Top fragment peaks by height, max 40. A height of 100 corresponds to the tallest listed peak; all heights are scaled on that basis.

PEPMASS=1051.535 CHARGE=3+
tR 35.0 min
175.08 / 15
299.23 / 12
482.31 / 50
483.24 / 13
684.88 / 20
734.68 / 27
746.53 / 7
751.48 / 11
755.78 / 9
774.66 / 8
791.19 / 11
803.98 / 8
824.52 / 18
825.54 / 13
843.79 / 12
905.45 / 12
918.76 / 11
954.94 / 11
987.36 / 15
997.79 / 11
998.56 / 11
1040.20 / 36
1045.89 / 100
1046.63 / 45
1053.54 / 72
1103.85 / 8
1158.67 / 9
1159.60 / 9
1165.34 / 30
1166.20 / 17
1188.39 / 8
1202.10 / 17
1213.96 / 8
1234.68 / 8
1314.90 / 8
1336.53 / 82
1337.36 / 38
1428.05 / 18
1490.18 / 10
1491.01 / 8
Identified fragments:
y1 +R: 175.08
y4 +GLH: 482.31
y7 +PGD: 751.48
y11: 1158.67
y17++: 843.79
y23++: 1165.34
y26++ +IAD: 1314.90
y28++ +PE: 1428.05
b3 +AAR: 299.23
b8: 824.52
b13++: 684.88
b14++ +V: 734.68
b18++: 918.76
b19++ +A: 954.94
b20++ +S: 997.79
b21++ +P: 1046.63
b22++ +N: 1103.85
b24++ +PV: 1202.10
b27++ +PGD: 1336.53
b30++ +GLH: 1490.18
precursor-H2O+++: 1045.89
y4 13C: 483.24
Match: AARPEIADRATSEVPGSQASPNPVPGDGLHR - very likely
PTMs: none | Chemical formula: C132H214N44O46 | Monoisotopic mass: 3151.5759 Da | Cleavages seen: 13 of 30 | From protein: Target of EGR1 protein 1 (TOE1, Q96GM8) | Position in protein: 409-439 | Observed mass: 3151.583 Da | Stretches of unproven order: A1-R3, P4-E5, I6-D8, R9-E13, P15-Q18, P23-V24, P25-D27, G28-H30

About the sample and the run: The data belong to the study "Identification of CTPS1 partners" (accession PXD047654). Derived from Homo sapiens. Recorded for this sample: strain: HEK293T; material: cells; extract: GFP-Trap immunoprecipitate, on-bead tryptic digest. Digestion was done with trypsin. How were the spectra acquired? On Orbitrap Fusion, using HCD. Fragment masses are of low resolution, good to about 0.5 m/z.